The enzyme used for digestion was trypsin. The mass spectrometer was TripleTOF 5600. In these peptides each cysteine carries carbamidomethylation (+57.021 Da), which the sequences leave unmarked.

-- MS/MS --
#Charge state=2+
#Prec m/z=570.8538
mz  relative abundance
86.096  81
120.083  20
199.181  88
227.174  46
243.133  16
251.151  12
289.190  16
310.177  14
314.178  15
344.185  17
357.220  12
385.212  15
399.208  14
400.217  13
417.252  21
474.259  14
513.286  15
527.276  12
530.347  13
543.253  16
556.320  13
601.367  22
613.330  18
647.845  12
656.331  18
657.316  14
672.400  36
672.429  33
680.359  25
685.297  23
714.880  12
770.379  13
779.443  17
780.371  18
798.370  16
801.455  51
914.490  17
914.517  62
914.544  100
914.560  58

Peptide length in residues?
Residues: 11.

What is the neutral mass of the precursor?
Evaluating 2 × (m/z − 1.00728) gives 1139.693 Da.

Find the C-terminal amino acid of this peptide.
Residue: lysine (K).

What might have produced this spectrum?
IILEAALQAAK
Posterior probability: 99%

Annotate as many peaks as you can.
imm L/I	86.096
a2	199.181
b2	227.174
y3	289.190
internal LEAA	385.212
y4-17	400.217
y4	417.252
y6	601.367
y7	672.400
y8	801.455
y9	914.544

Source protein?
Golgin subfamily A member 3 (GOLGA3, Q08378), residues 776 to 786.

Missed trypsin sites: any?
Zero missed sites.